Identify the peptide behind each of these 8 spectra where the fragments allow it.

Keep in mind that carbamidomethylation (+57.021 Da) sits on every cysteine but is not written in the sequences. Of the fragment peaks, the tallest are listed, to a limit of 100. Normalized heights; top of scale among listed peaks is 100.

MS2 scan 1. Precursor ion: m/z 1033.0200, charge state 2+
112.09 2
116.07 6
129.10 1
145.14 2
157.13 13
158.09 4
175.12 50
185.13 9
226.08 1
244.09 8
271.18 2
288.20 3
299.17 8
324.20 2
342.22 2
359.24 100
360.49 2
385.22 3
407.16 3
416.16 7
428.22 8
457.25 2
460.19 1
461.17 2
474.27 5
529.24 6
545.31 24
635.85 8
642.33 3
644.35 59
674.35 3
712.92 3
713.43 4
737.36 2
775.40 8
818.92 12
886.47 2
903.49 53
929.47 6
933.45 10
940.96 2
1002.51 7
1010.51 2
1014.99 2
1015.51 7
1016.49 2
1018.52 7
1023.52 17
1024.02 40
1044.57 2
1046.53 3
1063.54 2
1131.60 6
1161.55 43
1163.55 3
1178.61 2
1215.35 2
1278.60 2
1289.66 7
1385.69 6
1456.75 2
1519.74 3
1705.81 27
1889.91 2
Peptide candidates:
#1 ALNEYADRLDKTEADAIR as its M+1 isotope 99%
Formula: C87H142N26O32; Matched intensity: 87%; Bond coverage: 14 of 17; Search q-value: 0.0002
Annotation:
- 112.09: Imm-R-NH3
- 157.13: a2
- 158.09: y1-NH3
- 175.12: y1
- 185.13: b2
- 226.08: internal-NE-H2O
- 244.09: internal-NE
- 271.18: a3
- 288.20: y2
- 299.17: b3
- 342.22: y3-NH3
- 359.24: y3
- 385.22: internal-DRL
- 407.16: internal-NEY
- 428.22: b4
- 457.25: y4-NH3
- 474.27: y4
- 545.31: y5
- 635.85: y11-NH3²⁺
- 644.35: y11²⁺
- 674.35: y6
- 775.40: y7
- 818.92: y14²⁺
- 886.47: y8-NH3
- 903.49: y8
- 933.45: b8
- 1018.52: y9
- 1023.52: p-H2O²⁺
- 1024.02: p-NH3²⁺
- 1046.53: b9
- 1131.60: y10
- 1161.55: b10
- 1289.66: b11
- 1385.69: y12-NH3
- 1456.75: y13-NH3
- 1519.74: b13
- 1705.81: b15

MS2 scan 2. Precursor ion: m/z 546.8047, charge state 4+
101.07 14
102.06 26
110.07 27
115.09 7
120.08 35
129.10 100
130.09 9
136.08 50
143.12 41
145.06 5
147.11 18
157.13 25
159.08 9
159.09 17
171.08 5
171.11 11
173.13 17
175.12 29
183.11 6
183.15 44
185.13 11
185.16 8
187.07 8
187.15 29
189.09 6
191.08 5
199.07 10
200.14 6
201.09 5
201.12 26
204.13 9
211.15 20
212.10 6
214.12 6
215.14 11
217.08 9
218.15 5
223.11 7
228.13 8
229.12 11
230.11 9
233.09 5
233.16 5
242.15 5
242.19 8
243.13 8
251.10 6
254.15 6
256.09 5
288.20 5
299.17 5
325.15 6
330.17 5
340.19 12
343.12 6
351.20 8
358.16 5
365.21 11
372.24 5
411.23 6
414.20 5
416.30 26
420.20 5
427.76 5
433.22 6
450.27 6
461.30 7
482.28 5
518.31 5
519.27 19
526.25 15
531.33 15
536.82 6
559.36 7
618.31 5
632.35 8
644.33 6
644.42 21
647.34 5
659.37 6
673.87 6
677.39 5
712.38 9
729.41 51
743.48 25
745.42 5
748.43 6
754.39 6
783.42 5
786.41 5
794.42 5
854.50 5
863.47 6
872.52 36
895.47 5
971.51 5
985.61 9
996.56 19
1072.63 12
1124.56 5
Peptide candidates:
#1 LKPIEADAGSESIEVLDKIR as its M+1 isotope 99%
Formula: C95H163N25O33; Matched intensity: 19%; Bond coverage: 9 of 19; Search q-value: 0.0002
Annotation:
- 102.06: Imm-E
- 175.12: y1
- 200.14: y3-NH3²⁺
- 218.15: b4-NH3²⁺
- 242.19: b2
- 288.20: y2
- 372.24: y6²⁺
- 411.23: b8-NH3²⁺
- 416.30: y3
- 427.76: y7-H2O²⁺
- 531.33: y4
- 536.82: y9²⁺
- 647.34: b13-H2O²⁺
- 743.48: y6
- 872.52: y7
- 971.51: y18²⁺
- 985.61: y8
- 1072.63: y9

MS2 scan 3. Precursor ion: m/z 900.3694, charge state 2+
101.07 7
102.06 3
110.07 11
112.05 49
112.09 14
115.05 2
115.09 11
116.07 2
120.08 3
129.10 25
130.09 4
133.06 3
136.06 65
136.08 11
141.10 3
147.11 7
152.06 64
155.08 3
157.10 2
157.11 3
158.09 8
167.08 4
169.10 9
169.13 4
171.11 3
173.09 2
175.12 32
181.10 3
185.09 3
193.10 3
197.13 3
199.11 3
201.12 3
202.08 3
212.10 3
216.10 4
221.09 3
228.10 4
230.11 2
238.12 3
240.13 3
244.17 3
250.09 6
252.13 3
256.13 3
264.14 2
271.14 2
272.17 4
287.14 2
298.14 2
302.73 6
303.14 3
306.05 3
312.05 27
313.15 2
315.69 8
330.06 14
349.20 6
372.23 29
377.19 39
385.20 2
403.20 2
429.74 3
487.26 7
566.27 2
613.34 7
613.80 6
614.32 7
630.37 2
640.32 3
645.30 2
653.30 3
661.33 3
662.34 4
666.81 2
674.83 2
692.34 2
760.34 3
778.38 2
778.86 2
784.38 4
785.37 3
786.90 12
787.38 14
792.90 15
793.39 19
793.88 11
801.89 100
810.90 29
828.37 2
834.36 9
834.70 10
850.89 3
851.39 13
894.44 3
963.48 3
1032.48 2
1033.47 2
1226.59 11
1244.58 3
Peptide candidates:
#1 GYRPPS[Phospho]S[Phospho]QISYGGNR as its M+1 isotope 85%
Formula: C70H109N23O29P2; Matched intensity: 18%; Bond coverage: 7 of 14; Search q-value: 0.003
Annotation:
- 101.07: Imm-Q
- 112.09: Imm-R-NH3
- 136.08: Imm-Y
- 157.11: y1-H2O
- 158.09: y1-NH3
- 175.12: y1
- 193.10: a2
- 221.09: b2
- 349.20: a3
- 377.19: b3
- 385.20: y4-H2O
- 403.20: y4
- 566.27: y5
- 640.32: b6-H3PO4
- 653.30: y6
- 850.89: p-H3PO4²⁺
- 851.39: p-H3PO4²⁺ M+1
- 894.44: y8

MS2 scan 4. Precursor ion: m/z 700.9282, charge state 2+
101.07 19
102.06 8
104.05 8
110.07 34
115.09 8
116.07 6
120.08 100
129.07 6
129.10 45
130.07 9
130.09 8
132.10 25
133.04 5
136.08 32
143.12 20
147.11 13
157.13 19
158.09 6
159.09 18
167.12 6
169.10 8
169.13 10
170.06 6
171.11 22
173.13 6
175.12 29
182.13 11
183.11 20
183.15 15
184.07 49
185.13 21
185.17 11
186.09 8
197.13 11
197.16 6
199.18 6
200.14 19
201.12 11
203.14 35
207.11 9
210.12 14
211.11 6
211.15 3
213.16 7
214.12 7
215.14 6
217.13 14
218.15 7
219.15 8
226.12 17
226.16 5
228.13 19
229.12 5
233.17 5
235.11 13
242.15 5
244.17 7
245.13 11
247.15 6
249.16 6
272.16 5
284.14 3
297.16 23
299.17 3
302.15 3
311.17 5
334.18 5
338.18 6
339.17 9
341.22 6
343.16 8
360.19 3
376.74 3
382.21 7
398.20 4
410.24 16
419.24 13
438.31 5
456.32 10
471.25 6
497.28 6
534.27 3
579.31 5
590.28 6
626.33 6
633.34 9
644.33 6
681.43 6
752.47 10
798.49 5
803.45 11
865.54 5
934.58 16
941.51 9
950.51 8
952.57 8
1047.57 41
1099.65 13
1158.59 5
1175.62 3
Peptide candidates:
#1 KILTPQALSFVAL 95%
Formula: C67H113N15O17; Error: -1.5 ppm; Matched intensity: 28%; Bond coverage: 8 of 12; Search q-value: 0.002
Annotation:
- 101.07: Imm-Q
- 120.08: Imm-F
- 132.10: y1
- 185.13: y2-H2O
- 203.14: y2
- 272.16: internal-ALS
- 297.16: internal-PQA
- 334.18: internal-SFV
- 341.22: b6²⁺
- 376.74: b7²⁺
- 410.24: internal-PQAL
- 438.31: b4-H2O
- 456.32: b4
- 681.43: b6
- 752.47: b7
- 865.54: b8
- 934.58: b9-H2O
- 952.57: b9
- 1099.65: b10

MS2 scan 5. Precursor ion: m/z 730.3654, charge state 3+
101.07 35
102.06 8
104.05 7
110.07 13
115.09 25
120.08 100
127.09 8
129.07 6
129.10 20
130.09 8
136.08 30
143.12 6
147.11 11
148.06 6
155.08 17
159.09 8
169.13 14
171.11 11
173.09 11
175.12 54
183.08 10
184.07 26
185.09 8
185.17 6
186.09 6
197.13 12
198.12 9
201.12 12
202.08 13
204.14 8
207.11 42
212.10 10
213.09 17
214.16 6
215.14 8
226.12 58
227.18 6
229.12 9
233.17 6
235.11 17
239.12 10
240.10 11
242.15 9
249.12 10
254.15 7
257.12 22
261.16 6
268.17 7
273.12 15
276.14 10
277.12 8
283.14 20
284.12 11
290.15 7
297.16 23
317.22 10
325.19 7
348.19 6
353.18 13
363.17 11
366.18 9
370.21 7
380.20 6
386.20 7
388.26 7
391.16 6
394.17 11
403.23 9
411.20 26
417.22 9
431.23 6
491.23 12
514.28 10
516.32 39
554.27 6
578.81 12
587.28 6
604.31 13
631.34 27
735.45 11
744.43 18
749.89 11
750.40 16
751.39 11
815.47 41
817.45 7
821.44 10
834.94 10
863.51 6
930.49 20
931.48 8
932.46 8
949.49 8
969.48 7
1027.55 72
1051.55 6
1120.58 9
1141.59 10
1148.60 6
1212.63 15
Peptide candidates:
#1 SFQQLFPQ[Deamidated]ANPDALDLLDR 55%
#2 SFQQLFPQANPDALDLLDR as its M+1 isotope 30%
Annotation, assuming the first:
- 101.07: Imm-Q
- 120.08: Imm-F
- 175.12: y1
- 207.11: a2
- 235.11: b2
- 273.12: y2-NH3
- 290.15: y2
- 363.17: b3
- 370.21: internal-QQL
- 386.20: y3-NH3
- 403.23: y3
- 491.23: b4
- 514.28: y9²⁺
- 516.32: y4
- 587.28: b5-NH3
- 604.31: b5
- 631.34: y5
- 744.43: y6
- 751.39: b6
- 815.47: y7
- 930.49: y8
- 969.48: y17-NH3²⁺
- 1027.55: y9
- 1051.55: y18²⁺
- 1141.59: y10
- 1212.63: y11

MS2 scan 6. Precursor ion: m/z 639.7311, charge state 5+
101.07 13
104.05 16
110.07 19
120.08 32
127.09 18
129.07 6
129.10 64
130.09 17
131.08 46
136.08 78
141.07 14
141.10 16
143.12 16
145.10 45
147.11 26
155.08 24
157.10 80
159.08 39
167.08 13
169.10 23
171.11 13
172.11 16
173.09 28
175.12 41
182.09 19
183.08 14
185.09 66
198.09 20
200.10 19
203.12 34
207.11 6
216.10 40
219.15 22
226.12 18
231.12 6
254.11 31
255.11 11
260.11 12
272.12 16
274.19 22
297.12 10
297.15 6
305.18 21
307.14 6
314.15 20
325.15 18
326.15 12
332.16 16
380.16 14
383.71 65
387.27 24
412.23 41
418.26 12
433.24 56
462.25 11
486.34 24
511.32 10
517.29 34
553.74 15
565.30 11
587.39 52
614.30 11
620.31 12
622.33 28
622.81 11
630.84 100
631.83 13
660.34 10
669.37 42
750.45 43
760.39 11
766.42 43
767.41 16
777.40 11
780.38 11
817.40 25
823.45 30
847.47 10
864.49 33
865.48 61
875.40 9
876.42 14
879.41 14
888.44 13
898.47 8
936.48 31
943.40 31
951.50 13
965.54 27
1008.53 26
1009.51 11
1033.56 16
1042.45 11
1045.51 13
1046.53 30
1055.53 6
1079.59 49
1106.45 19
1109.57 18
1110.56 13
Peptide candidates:
#1 SPSAGTGGSGSGRPAVANKPSFLTGGAGPGGHLSAK as its M+2 isotope 85%
Formula: C135H218N44O46; Matched intensity: 35%; Bond coverage: 13 of 35; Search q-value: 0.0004
Annotation:
- 110.07: Imm-H
- 120.08: Imm-F
- 129.10: y1-H2O
- 130.09: y1-NH3
- 147.11: y1
- 157.10: a2
- 167.08: b2-H2O
- 185.09: b2
- 198.09: internal-SAG-H2O
- 216.10: internal-SAG
- 226.12: internal-AGP
- 254.11: b3-H2O
- 272.12: b3
- 305.18: y3
- 314.15: internal-PSF-H2O
- 325.15: b4-H2O
- 332.16: internal-PSF
- 383.71: y8²⁺
- 412.23: y9²⁺
- 418.26: y4
- 462.25: internal-PGGHL
- 669.37: y7
- 766.42: y8
- 777.40: y17²⁺
- 823.45: y9
- 898.47: y19²⁺
- 951.50: y11
- 1008.53: y12
- 1042.45: b13-NH3
- 1109.57: y13

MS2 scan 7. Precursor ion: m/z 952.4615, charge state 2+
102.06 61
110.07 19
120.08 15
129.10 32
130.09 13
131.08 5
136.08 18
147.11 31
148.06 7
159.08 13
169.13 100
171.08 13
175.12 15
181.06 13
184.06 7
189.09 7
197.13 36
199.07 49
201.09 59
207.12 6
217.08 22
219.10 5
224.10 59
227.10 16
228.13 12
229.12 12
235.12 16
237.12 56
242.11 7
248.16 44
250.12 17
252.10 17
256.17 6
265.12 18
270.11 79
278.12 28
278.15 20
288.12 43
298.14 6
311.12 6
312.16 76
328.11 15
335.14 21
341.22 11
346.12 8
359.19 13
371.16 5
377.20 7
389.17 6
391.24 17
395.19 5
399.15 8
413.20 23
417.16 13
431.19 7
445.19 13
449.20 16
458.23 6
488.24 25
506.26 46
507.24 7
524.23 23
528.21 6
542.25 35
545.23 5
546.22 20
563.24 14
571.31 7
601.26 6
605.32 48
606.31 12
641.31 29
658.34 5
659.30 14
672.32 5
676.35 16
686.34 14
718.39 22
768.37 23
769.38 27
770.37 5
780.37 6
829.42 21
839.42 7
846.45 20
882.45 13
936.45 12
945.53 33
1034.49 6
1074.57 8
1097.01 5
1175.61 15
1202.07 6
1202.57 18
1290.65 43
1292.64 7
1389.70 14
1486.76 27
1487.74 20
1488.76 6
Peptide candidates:
#1 ESAEPVDTEVQIVEETK as its M+1 isotope 99%
Formula: C80H131N19O34; Matched intensity: 47%; Bond coverage: 14 of 16; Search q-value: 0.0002
Annotation:
- 102.06: a1
- 129.10: y1-H2O
- 130.09: y1-NH3
- 147.11: y1
- 189.09: a2
- 199.07: b2-H2O
- 217.08: b2
- 248.16: y2
- 270.11: b3-H2O
- 288.12: b3
- 298.14: internal-AEP
- 312.16: internal-PVD
- 328.11: internal-DTE-H2O
- 341.22: internal-VQI
- 346.12: internal-DTE
- 359.19: y3-H2O
- 377.20: y3
- 389.17: a4
- 399.15: b4-H2O
- 413.20: internal-PVDT
- 417.16: b4
- 445.19: internal-VDTE
- 458.23: internal-TEVQ
- 488.24: y4-H2O
- 542.25: internal-PVDTE
- 605.32: y5
- 641.31: internal-PVDTEV
- 718.39: y6
- 829.42: y7-NH3
- 846.45: y7
- 945.53: y8
- 1074.57: y9
- 1175.61: y10
- 1290.65: y11
- 1389.70: y12
- 1486.76: y13

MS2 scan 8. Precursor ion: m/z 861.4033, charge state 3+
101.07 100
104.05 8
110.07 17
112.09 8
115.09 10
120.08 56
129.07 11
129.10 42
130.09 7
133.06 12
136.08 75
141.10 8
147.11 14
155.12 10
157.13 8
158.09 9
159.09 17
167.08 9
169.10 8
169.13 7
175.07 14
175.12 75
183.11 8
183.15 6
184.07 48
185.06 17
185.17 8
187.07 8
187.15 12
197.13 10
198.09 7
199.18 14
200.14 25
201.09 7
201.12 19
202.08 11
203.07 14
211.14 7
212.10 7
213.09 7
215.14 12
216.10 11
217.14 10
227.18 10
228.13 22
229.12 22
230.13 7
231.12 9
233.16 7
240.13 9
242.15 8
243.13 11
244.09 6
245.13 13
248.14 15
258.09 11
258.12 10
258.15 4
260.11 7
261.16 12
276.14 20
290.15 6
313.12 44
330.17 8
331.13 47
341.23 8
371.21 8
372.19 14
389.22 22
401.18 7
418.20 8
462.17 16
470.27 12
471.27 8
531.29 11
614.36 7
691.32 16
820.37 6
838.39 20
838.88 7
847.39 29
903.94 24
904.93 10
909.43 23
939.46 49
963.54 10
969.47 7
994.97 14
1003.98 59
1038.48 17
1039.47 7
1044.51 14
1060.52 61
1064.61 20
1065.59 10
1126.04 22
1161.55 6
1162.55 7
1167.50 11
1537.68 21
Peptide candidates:
#1 DSQMLEALRPCIEEAFCIQDR as its M+1 isotope 99%
Formula: C107H173N31O37S3; Matched intensity: 54%; Bond coverage: 16 of 20; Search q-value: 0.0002
Annotation:
- 101.07: Imm-Q
- 104.05: Imm-M
- 112.09: Imm-R-NH3
- 120.08: Imm-F
- 158.09: y1-NH3
- 175.07: a2
- 175.12: y1
- 185.06: b2-H2O
- 198.09: internal-SQ-H2O
- 201.09: internal-EA
- 203.07: b2
- 215.14: internal-LE-CO
- 216.10: internal-SQ
- 242.15: internal-IQ
- 243.13: internal-LE
- 244.09: internal-QD
- 258.09: internal-PC
- 260.11: internal-QM
- 290.15: y2
- 313.12: b3-H2O
- 331.13: b3
- 341.23: internal-ALR
- 401.18: y3-NH3
- 418.20: y3
- 462.17: b4
- 470.27: internal-EALR
- 531.29: y4
- 691.32: y5
- 838.39: y6
- 838.88: y13-NH3²⁺
- 847.39: y13²⁺
- 903.94: y14²⁺
- 909.43: y7
- 939.46: y15²⁺
- 994.97: y16-H2O²⁺
- 1003.98: y16²⁺
- 1038.48: y8
- 1044.51: b9
- 1060.52: y17²⁺
- 1126.04: y18²⁺
- 1537.68: y12

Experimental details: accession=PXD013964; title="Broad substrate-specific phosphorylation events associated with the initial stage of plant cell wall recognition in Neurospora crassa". organism=Neurospora crassa. Proteins were cut into peptides with trypsin. Data acquired on Q Exactive.